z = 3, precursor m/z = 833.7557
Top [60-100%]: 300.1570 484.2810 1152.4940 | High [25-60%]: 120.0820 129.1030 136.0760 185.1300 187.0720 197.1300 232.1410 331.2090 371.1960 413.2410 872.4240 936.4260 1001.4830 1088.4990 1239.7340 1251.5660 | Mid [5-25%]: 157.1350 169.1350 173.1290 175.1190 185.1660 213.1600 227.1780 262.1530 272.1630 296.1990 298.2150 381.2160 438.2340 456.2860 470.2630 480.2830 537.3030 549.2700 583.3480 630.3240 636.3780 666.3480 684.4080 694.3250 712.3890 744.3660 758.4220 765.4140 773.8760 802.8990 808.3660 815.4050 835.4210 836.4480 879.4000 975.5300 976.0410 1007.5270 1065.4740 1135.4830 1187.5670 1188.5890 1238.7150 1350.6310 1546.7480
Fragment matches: internal AI-CO 157.1350, internal PV-CO 169.1350, y1 175.1190, internal AI 185.1300, b2 187.0720, internal PV 197.1300, internal IL 227.1780, y2 232.1410, a3 272.1630, internal PVV 296.1990, internal AIL 298.2150, b3 300.1570, y3 331.2090, internal PSPV 381.2160, b4 413.2410, a5 456.2860, internal PSPVV 480.2830, b5 484.2810, b6 583.3480, y6-CH4SO 630.3240, y6 694.3250, b7 712.3890, y7-CH4SO 744.3660, y15^2 773.8760, y7 808.3660, y8-CH4SO 815.4050, y9-CH4SO 872.4240, y8 879.4000, y9 936.4260, y10 1065.4740, y11-CH4SO 1088.4990, y11-NH3 1135.4830, y11 1152.4940, y12-CH4SO 1187.5670, y12 1251.5660, y13 1350.6310, y15 1546.7480
Best candidate: DAILAVEGPSPVVVSEGANTM(+15.99)DVGR
Match probability: 99%
Alternative assignments: -
Modified residues: oxidation on M21 | Monoisotopic mass: 2498.2323 Da | Precursor error: +5.2 ppm | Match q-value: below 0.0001

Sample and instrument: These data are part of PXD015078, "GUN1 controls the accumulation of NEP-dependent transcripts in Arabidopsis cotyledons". The biological source of the sample is Arabidopsis thaliana. Sample conditions: strain: Col-0; genotype: wild type; material: seedlings (cotyledons); treatment: lincomycin; time: 6 days after sowing; extract: soluble protein fraction. The proteins were cleaved with trypsin. Spectrometer: Q Exactive.